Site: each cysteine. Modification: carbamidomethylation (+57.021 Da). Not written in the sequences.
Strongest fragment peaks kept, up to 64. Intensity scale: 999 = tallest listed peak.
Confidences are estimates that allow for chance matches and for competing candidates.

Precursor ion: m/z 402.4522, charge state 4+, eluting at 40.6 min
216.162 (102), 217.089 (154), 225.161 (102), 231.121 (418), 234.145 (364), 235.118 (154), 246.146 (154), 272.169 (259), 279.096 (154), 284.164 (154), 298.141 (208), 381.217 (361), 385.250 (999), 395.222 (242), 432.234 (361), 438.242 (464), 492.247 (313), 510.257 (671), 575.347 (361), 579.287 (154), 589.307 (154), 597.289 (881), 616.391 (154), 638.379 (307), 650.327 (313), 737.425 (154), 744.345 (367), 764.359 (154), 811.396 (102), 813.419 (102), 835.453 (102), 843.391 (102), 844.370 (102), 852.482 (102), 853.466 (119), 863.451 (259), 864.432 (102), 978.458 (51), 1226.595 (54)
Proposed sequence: KHPEASVNFSEFSK [0.99]
Mods: none | Formula: C72H107N19O23 | Calculated monoisotopic mass: 1605.7787 Da | Error: +0.6 ppm | Explained intensity: 40% | Bonds covered: 7 of 13 | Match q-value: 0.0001 | Neutral mass: 1605.780 Da
Peaks accounted for:
y_2: 234.145
int(PEA): 298.141
y_3: 381.217
b_4: 492.247
y_4: 510.257
y_5-H2O: 579.287
y_5: 597.289
b_6: 650.327
y_6: 744.345
b_8: 863.451
b_11: 1226.595

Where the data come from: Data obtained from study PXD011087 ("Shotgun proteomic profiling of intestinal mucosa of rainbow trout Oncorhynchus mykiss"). The material is from Oncorhynchus mykiss. Sample details: material: posterior intestinal mucosa; treatment: mock exposure (sterile tryptic soya broth); time: 3 days post exposure; extract: FASP tryptic digest. Proteins were cut into peptides with trypsin. Source instrument: TripleTOF 5600.